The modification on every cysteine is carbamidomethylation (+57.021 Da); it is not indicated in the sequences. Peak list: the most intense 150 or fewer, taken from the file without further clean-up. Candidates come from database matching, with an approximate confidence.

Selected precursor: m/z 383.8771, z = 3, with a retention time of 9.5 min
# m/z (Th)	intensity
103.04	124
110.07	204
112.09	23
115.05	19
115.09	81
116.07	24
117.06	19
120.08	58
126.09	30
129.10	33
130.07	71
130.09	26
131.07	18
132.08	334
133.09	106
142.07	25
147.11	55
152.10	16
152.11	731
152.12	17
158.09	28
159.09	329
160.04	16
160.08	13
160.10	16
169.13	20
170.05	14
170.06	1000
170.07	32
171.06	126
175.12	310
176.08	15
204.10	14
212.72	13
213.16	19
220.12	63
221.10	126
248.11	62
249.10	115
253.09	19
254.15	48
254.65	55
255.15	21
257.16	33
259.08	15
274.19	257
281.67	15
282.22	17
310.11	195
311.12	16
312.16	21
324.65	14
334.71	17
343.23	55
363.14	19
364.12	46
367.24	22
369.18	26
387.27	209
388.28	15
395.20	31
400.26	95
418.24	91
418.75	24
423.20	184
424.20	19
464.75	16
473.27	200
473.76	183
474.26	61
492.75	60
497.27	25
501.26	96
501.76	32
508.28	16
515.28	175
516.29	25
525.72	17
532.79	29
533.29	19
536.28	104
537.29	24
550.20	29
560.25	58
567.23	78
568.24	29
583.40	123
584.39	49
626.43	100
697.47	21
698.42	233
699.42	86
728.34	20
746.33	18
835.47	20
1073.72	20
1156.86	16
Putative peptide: WQHDK(+68.03)IVR - 0.99
Modified residues: crotonylation on K5 | Formula: C53H80N16O13 | Calculated monoisotopic mass: 1148.6091 Da | Precursor error: +0.3 ppm | Share of listed intensity explained: 33% | Bond coverage: 6 of 7 | Source protein: Respiratory nitrate reductase 1 alpha chain (narG, P09152) | Protein positions: 40-47 | Taxon: Escherichia coli | Order not fixed by the main ion series: W1-Q2
Peak identities: immonium H = 110.07, immonium R-NH3 = 112.09, y1-NH3 = 158.09, immonium W = 159.09, immonium W isotope = 160.10, y1 = 175.12, y2-NH3 = 257.16, y2 = 274.19, y3 = 387.27, y6 2+ = 418.24, y6 2+ isotope = 418.75, y7-H2O 2+ = 473.27, y7-NH3 2+ = 473.76, y7-NH3 2+ isotope = 474.26, b4-NH3 = 550.20, b4 = 567.23, b4 isotope = 568.24, y4 = 583.40, y4 isotope = 584.39, y5 = 698.42, y5 isotope = 699.42, b5-NH3 = 746.33

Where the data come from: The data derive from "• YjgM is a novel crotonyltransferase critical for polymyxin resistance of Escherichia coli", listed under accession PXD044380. This one is from Escherichia coli. Experimental condition: material: whole-cell protein; genotype: wild type; extract: crotonyl-lysine peptide enrichment. enzyme=trypsin. Instrument: Q Exactive; fragmentation: HCD.